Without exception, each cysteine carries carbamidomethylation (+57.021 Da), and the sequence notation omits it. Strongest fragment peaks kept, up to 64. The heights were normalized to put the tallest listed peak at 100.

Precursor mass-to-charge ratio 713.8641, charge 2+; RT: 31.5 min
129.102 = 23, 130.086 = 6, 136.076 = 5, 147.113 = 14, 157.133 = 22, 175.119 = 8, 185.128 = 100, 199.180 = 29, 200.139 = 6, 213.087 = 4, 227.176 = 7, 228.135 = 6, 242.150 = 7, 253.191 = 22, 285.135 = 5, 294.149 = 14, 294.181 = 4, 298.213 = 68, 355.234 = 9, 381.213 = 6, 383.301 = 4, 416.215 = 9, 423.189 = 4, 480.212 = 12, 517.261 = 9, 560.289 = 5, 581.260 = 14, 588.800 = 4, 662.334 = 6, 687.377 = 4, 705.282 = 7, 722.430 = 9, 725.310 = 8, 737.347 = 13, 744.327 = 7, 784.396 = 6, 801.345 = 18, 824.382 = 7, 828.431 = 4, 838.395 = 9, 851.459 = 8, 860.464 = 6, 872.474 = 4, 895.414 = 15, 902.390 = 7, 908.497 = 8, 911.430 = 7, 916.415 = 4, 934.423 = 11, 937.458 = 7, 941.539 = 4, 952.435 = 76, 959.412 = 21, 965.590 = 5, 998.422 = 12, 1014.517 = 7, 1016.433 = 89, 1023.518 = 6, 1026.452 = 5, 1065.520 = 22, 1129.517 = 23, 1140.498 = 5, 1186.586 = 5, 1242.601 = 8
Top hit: IALIGGTGYTGEM[+15.9949]K
Reliability: 99%
Also possible: none in contention
Formula: C62H103N15O21S
Calculated monoisotopic mass: 1425.7174 Da
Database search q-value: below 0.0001
From protein: Phosphoenolpyruvate carboxykinase (ATP) (pckA, A5FK68)
Residues: 187-200
Measured neutral mass: 1425.714 Da
Residues whose order the peaks leave open: I1-A2
Annotation:
129.102 = 23 [y1-H2O], 130.086 = 6 [y1-NH3], 136.076 = 5 [imm. Y], 147.113 = 14 [y1], 157.133 = 22 [a2], 175.119 = 8 [?], 185.128 = 100 [b2], 199.180 = 29 [LI-CO internal], 200.139 = 6 [?], 213.087 = 4 [?], 227.176 = 7 [LI internal], 228.135 = 6 [IGG internal], 242.150 = 7 [?], 253.191 = 22 [?], 285.135 = 5 [?], 294.149 = 14 [y2], 294.181 = 4 [?], 298.213 = 68 [b3], 355.234 = 9 [ALIG internal], 381.213 = 6 [?], 383.301 = 4 [?], 416.215 = 9 [y4-CH4SO], 423.189 = 4 [y3], 480.212 = 12 [y4], 517.261 = 9 [y5-CH4SO], 560.289 = 5 [?], 581.260 = 14 [y5], 588.800 = 4 [?], 662.334 = 6 [?], 687.377 = 4 [?], 705.282 = 7 [?], 722.430 = 9 [?], 725.310 = 8 [?], 737.347 = 13 [y7-CH4SO], 744.327 = 7 [y6], 784.396 = 6 [?], 801.345 = 18 [y7], 824.382 = 7 [?], 828.431 = 4 [?], 838.395 = 9 [y8-CH4SO], 851.459 = 8 [?], 860.464 = 6 [?], 872.474 = 4 [?], 895.414 = 15 [y9-CH4SO], 902.390 = 7 [y8], 908.497 = 8 [?], 911.430 = 7 [?], 916.415 = 4 [?], 934.423 = 11 [?], 937.458 = 7 [?], 941.539 = 4 [?], 952.435 = 76 [y10-CH4SO], 959.412 = 21 [y9], 965.590 = 5 [?], 998.422 = 12 [y10-H2O], 1014.517 = 7 [?], 1016.433 = 89 [y10], 1023.518 = 6 [?], 1026.452 = 5 [?], 1065.520 = 22 [y11-CH4SO], 1129.517 = 23 [y11], 1140.498 = 5 [?], 1186.586 = 5 [?], 1242.601 = 8 [y12]

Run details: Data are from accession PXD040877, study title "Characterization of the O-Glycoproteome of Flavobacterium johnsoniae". Species: Flavobacterium johnsoniae UW101. The digesting enzyme was trypsin. MS used: Orbitrap Fusion Lumos.